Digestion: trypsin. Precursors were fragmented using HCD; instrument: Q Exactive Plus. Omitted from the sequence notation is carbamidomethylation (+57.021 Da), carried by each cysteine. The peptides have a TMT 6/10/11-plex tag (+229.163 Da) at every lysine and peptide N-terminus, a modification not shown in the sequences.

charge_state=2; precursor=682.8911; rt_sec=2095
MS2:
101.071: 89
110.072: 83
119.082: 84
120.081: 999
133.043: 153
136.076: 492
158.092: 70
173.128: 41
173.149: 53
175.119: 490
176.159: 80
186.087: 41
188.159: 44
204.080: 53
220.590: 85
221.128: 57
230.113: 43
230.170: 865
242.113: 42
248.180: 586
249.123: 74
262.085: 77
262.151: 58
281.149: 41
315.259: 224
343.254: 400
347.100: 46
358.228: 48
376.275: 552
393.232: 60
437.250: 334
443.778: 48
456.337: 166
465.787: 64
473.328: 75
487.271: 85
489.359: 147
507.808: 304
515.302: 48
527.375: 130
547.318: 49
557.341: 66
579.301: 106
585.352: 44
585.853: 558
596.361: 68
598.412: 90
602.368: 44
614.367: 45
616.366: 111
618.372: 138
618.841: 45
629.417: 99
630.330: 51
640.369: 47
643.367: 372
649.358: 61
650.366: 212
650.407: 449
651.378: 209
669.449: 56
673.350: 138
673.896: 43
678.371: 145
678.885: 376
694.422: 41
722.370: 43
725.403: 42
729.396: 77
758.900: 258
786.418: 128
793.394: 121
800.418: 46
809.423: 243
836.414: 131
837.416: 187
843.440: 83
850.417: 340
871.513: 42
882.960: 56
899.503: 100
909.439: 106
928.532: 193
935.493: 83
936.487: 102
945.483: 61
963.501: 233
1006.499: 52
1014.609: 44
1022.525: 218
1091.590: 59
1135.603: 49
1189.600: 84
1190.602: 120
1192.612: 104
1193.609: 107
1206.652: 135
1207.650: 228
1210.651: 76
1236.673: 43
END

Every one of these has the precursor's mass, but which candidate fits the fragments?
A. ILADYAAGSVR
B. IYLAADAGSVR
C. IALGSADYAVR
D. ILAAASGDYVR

Answer: D
The b and y ions that match come to 7 for A, 4 for B, 5 for C and 11 for D.

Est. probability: 99%
Matched peaks: 136.08 immonium Y | 158.09 y1-NH3 | 175.12 y1 | 230.11 int AAS | 230.17 whole tag | 315.26 a1 | 343.25 b1 | 437.25 y3 | 456.34 b2 | 527.38 b3 | 598.41 b4 | 669.45 b5 | 909.44 y9 | 928.53 b8 | 1022.53 y10 | 1091.59 b9